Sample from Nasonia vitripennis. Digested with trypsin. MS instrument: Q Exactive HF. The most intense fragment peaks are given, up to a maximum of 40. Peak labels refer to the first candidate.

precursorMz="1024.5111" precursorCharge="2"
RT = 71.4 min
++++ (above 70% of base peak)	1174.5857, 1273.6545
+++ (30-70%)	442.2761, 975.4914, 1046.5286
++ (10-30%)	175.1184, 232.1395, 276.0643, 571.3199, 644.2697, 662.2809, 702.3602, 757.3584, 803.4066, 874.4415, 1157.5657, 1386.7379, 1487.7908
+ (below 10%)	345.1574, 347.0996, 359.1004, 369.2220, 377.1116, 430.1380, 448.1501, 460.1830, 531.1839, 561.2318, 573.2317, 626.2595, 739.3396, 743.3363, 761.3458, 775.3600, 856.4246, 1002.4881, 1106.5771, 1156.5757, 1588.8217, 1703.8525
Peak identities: 175.12 (y1 +R), 232.14 (y2 +G), 442.28 (y4 +PI), 571.32 (y5 +E), 702.36 (y6 +M), 803.41 (y7 +T), 975.49 (y9 +TA), 1046.53 (y10 +A), 1273.65 (y12 +VQ), 1386.74 (y13 +L), 1487.79 (y14 +T), 1588.82 (y15 +T), 1703.85 (y16 +D), 345.16 (b3 +IAC(+57.02)), 460.18 (b4 +D), 561.23 (b5 +T), 662.28 (b6 +T), 775.36 (b7 +L), 874.44 (b8 +V), 1002.49 (b9 +Q), 1174.59 (b11 +AT), 644.27 (b6-H2O), 757.36 (b7-H2O), 856.42 (b8-H2O), 1156.58 (b11-H2O), 276.06 (int C(+57.02)D), 347.10 (int AC(+57.02)D), 359.10 (int C(+57.02)DT-H2O), 377.11 (int C(+57.02)DT), 448.15 (int AC(+57.02)DT)
Sequence: IAC(+57.02)DTTLVQATATMEPIGR
Probability correct: 0.99
Not ruled out: n/a
PTMs: carbamidomethylation on C3 | Elemental formula: C85H146N24O30S2 | Monoisotopic mass: 2047.0078 Da | Precursor error: -0.1 ppm | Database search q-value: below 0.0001 | Protein match: Guanine nucleotide-binding protein G(I)/G(S)/G(T) subunit beta-1 (A0A7M7QLJ8) | Residues: 24-42 | Taxon: Nasonia vitripennis